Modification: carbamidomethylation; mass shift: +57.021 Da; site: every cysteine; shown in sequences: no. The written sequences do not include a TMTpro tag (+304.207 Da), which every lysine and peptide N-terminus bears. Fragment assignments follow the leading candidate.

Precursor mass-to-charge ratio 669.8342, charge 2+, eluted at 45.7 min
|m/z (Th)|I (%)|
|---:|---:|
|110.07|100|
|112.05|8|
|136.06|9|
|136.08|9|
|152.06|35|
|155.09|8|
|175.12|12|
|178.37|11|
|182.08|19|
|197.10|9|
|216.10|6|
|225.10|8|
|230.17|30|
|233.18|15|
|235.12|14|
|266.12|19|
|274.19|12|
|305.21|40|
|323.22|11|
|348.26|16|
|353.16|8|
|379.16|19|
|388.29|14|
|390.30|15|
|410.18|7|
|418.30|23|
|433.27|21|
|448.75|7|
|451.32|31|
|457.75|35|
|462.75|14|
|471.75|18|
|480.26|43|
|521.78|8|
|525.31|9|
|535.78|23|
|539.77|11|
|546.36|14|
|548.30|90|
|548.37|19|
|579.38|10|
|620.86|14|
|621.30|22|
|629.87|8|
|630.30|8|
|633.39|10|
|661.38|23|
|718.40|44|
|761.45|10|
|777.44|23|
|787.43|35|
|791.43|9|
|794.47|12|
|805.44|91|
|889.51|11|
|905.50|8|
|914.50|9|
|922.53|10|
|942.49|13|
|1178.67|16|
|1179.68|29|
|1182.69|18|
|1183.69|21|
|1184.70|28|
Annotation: 110.07 = immonium H, 136.08 = immonium Y, 182.08 = y1, 197.10 = int SH-CO, 216.10 = int QS, 225.10 = int SH, 266.12 = int HQ, 305.21 = cleaved tag, 353.16 = int SHQ, 379.16 = y3-H2O, 410.18 = int GSHQ, 433.27 = b1, 462.75 = b6-H2O^2, 471.75 = b6^2, 535.78 = b7^2, 548.30 = b2, 633.39 = a3, 661.38 = b3, 718.40 = b4, 777.44 = a5, 787.43 = b5-H2O, 805.44 = b5, 914.50 = a6, 942.49 = b6
Leading candidate: QDIGSHQSY, 0.99
Mass error: +0.2 ppm
Matched intensity: 51%
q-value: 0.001
Protein: Hematopoietic progenitor cell antigen CD34 (Cd34, Q64314)
Species: Mus musculus
Measured neutral mass: 1337.654 Da
Residues the ladder does not order: none

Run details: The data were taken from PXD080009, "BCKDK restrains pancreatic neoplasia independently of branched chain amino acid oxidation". Source species: Mus musculus. Pancreas ground under liquid nitrogen, lysed with SDC, S-trap tryptic digestion, TMTpro 16-plex labelling, Fe-NTA phosphopeptide enrichment, nanoLC Orbitrap Fusion Lumos with FAIMS, DDA hrMS2. Recorded for this sample: material: pancreas tissue; extract: phosphopeptide enrichment (Fe-NTA). Enzymatic digestion was performed using trypsin. MS/MS on Orbitrap Fusion Lumos, fragmentation by HCD.